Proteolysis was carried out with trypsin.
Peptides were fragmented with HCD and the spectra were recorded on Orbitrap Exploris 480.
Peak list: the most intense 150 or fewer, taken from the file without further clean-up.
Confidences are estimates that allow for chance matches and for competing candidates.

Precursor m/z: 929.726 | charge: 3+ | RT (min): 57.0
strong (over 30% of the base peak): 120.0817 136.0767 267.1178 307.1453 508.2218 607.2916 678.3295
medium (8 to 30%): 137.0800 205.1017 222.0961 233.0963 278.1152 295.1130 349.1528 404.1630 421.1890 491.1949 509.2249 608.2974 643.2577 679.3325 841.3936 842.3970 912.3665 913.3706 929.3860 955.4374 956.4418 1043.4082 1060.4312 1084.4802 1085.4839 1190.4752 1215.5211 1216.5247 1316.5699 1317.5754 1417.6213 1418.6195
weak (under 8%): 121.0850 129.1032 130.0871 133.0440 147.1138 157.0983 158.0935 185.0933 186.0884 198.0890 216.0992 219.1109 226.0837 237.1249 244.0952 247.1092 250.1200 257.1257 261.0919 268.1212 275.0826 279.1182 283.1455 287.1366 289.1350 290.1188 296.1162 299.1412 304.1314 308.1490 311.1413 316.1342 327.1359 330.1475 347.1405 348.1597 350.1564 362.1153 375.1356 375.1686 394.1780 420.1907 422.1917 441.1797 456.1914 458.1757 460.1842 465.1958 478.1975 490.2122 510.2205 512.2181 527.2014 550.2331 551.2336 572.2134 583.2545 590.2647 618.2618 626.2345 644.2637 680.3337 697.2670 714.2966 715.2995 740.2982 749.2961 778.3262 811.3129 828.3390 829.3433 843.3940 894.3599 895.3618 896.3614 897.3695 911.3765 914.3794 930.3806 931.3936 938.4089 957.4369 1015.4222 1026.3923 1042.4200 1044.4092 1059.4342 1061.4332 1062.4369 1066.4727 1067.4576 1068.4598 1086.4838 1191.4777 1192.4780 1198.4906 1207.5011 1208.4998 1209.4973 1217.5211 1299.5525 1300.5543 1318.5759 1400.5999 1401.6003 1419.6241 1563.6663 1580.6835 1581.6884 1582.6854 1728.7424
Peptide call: MYYNAANTMFYTTMENYAVSNC(cam)K
Posterior probability: 0.99
PTMs: carbamidomethylation on C22
Molecular formula: C121H175N29O39S4
Calculated mass: 2786.1485 Da
Share of listed intensity explained: 88%
Cleavages seen: 19 of 22
Order not shown by the fragments: M1-Y2, N4-A5, T8-M9
Interpreted peaks:
120.0817	immonium F
121.0850	immonium F 13C
129.1032	y1-H2O+
130.0871	y1-NH3+
133.0440	immonium C(cam)
136.0767	immonium Y
137.0800	immonium Y 13C
147.1138	y1+
158.0935	internal-NA-CO
186.0884	internal-NA
198.0890	internal-NT-H2O
205.1017	internal-TM-CO
216.0992	internal-NT
226.0837	internal-EN-H2O
233.0963	internal-TM
244.0952	internal-EN
250.1200	internal-YN-CO
257.1257	internal-NAA
261.0919	internal-ME
267.1178	a2+
268.1212	a2+ 13C
275.0826	internal-NC(cam)
278.1152	internal-YN
279.1182	internal-MF
283.1455	internal-FY-CO
287.1366	internal-ANT
289.1350	y2-H2O+
290.1188	y2-NH3+
295.1130	b2+
296.1162	b2+ 13C
299.1412	internal-YY-CO
307.1453	y2+
308.1490	y2+ 13C
311.1413	internal-FY
327.1359	internal-YY
347.1405	internal-NTM
349.1528	internal-YNA
350.1564	internal-YNA 13C
362.1153	internal-SNC(cam)
375.1356	internal-MEN
404.1630	y3-NH3+
420.1907	internal-YNAA
421.1890	y3+
422.1917	y3+ 13C
441.1797	internal-YYN
458.1757	b3+
478.1975	internal-ENYA
490.2122	y4-H2O+
491.1949	y4-NH3+
508.2218	y4+
509.2249	y4+ 13C
512.2181	internal-YYNA
590.2647	y5-NH3+
607.2916	y5+
608.2974	y5+ 13C
626.2345	b5-NH3+
643.2577	b5+
644.2637	b5+ 13C
678.3295	y6+
679.3325	y6+ 13C
680.3337	y6+ 13C2
697.2670	b6-NH3+
714.2966	b6+
715.2995	b6+ 13C
811.3129	b7-NH3+
828.3390	b7+
829.3433	b7+ 13C
841.3936	y7+
842.3970	y7+ 13C
843.3940	y7+ 13C2
911.3765	b8-H2O+
912.3665	b8-NH3+
913.3706	b8-NH3+ 13C
914.3794	b8-NH3+ 13C2
938.4089	y8-NH3+
955.4374	y8+
956.4418	y8+ 13C
957.4369	y8+ 13C2
1042.4200	b9-H2O+
1043.4082	b9-NH3+
1044.4092	b9-NH3+ 13C
1060.4312	b9+
1061.4332	b9+ 13C
1062.4369	b9+ 13C2
1066.4727	y9-H2O+
1067.4576	y9-NH3+
1068.4598	y9-NH3+ 13C
1084.4802	y9+
1085.4839	y9+ 13C
1086.4838	y9+ 13C2
1190.4752	b10-NH3+
1191.4777	b10-NH3+ 13C
1192.4780	b10-NH3+ 13C2
1198.4906	y10-NH3+
1207.5011	b10+
1208.4998	b10+ 13C
1209.4973	b10+ 13C2
1215.5211	y10+
1216.5247	y10+ 13C
1217.5211	y10+ 13C2
1299.5525	y11-NH3+
1300.5543	y11-NH3+ 13C
1316.5699	y11+
1317.5754	y11+ 13C
1318.5759	y11+ 13C2
1400.5999	y12-NH3+
1401.6003	y12-NH3+ 13C
1417.6213	y12+
1418.6195	y12+ 13C
1419.6241	y12+ 13C2
1563.6663	y13-NH3+
1580.6835	y13+
1581.6884	y13+ 13C
1582.6854	y13+ 13C2